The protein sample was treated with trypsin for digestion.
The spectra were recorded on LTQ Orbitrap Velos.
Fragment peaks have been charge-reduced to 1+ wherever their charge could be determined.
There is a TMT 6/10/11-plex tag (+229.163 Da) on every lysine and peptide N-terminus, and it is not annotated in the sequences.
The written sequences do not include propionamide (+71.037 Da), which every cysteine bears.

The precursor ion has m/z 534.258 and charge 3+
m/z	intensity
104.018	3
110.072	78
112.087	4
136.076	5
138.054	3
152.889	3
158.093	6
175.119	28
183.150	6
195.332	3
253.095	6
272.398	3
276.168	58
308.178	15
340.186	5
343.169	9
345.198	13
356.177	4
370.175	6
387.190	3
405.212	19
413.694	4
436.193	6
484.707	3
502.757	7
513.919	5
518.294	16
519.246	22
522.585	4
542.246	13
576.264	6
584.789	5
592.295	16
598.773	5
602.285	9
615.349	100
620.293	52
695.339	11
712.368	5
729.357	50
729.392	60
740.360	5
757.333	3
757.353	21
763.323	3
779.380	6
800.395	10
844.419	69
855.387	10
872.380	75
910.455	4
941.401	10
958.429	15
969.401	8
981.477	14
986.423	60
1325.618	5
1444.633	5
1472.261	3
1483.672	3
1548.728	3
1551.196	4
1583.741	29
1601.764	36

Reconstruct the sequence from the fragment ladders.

The precursor's neutral mass is 1599.752 Da, given m/z 534.258 and charge 3+.

y ions: C-terminus first, starting mass water plus a proton (19.018):
y1 175.119: +156.101 = R
y2 276.168: +101.049 = T
y3 405.212: +129.044 = E
y4 518.294: +113.082 = L/I
y5 615.349: +97.055 = P
y6 729.392: +114.043 = N
y7 844.419: +115.027 = D
y8 981.477: +137.058 = H
MH+ minus the last y ion: 619.28 = a gap, not read here

b series, read from the N-terminus, starting from a proton (1.007):
b1 345.198: +344.191 = D with the terminal +229.16
b2 519.246: +174.048 = C(+71.04)
b3 620.293: +101.047 = T
b4 757.353: +137.060 = H
b5 872.380: +115.027 = D
b6 986.423: +114.043 = N

The spectrum is assigned to DCTHDNPLETR, calculated mass 1599.751 Da. The ladders do not distinguish L from I.

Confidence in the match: firm
Assignments: 175.119 y1, 276.168 y2, 405.212 y3, 518.294 y4, 615.349 y5, 308.178 y5 2+, 729.392 y6, 844.419 y7, 981.477 y8, 345.198 b1, 519.246 b2, 620.293 b3, 757.353 b4, 872.380 b5, 986.423 b6, 542.246 b7 2+, 158.093 y1-NH3, 712.368 y6-NH3, 602.285 b3-H2O, 370.175 b4-H2O 2+, 969.401 b6-NH3, 484.707 b6-H2O 2+, 592.295 a3, 729.357 a4, 958.429 a6, 253.095 internal HD, 340.186 internal PLE, 110.072 imm. H, 112.087 imm. R-NH3